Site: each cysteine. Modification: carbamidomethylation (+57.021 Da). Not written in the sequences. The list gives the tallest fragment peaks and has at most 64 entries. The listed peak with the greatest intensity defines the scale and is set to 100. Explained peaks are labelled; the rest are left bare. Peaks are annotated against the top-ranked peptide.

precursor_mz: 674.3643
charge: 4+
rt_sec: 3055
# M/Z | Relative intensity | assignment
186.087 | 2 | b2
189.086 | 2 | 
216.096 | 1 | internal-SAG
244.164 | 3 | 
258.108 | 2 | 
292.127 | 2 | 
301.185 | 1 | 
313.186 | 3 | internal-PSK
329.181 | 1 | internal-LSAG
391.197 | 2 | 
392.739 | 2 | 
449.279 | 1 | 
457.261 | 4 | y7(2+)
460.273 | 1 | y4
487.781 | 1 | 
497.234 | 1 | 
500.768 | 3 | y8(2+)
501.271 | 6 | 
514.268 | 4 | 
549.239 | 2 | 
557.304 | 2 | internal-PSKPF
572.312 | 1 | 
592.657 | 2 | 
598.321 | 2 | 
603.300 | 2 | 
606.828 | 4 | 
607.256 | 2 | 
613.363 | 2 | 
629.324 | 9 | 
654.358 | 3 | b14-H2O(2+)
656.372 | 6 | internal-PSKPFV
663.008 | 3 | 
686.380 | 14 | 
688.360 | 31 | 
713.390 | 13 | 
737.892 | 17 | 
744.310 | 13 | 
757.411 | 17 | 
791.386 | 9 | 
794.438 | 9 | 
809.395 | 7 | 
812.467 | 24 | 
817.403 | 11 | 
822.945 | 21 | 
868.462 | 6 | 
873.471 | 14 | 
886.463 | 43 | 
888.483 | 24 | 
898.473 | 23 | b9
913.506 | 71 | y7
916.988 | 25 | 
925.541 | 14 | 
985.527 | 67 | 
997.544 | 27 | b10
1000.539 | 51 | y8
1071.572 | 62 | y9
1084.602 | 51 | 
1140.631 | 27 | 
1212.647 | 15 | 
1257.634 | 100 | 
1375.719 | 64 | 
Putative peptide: GQPSKPFVGVLSAGINAASPNK(glut)ELAK
ID confidence: doubtful, 35%
Also possible: none of these, leaning, 65%

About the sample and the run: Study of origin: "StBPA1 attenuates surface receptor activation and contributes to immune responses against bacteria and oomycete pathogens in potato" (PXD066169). The sample analysed here came from Solanum tuberosum. The sample: material: recombinant protein (GST-StBPA) in vitro kinase reaction; treatment: MBP-StBAK1 kinase domain. enzyme=trypsin. Instrument used: Q Exactive.